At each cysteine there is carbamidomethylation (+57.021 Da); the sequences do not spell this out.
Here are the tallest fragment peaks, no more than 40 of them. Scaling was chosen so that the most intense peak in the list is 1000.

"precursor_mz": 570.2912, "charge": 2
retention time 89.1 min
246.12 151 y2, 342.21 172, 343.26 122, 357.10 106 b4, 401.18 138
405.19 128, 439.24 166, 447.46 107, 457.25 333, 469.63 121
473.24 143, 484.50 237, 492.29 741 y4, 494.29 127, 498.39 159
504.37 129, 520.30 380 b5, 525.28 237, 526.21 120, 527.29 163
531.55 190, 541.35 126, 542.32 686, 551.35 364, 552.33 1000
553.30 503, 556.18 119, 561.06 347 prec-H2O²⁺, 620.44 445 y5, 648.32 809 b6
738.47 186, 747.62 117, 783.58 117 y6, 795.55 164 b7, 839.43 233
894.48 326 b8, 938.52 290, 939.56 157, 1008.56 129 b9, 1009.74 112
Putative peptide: VDAAYQFVNL (confidence 99%)
Modified residues: none; Chemical formula: C53H78N12O16; Monoisotopic mass: 1138.5659 Da; Error: +1.7 ppm; Explained intensity: 36%; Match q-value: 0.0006; Taxon: Myxococcus xanthus; Precursor neutral mass: 1138.568 Da; Residues the ladder does not order: V1-A4

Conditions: The sample originates from Myxococcus xanthus DK 1622. Proteomics of Myxococcus xanthus colony boundaries formed between wild-type DK1622 and the incompatible immunity mutant ΔMXAN_0049 on agar plates. Cells from the boundary zone are compared with cells from non-boundary interaction zones (DK1622 against DK1622 and ΔMXAN_0049 against ΔMXAN_0049), with three biological replicates each. Colony cells at interaction zone scraped from CTT agar, sonicated in PBS, reduced/alkylated, filter desalted, trypsin in-solution digest, ZipTip C18; nano-LC C18 (Reprosil) 120 min gradient, LTQ Orbitrap Velos Pro, DDA top10 CID. The proteins underwent trypsin digestion. Acquisition details: instrument LTQ Orbitrap Velos, fragmentation CID. Expect fragment mass errors of up to 0.5 m/z.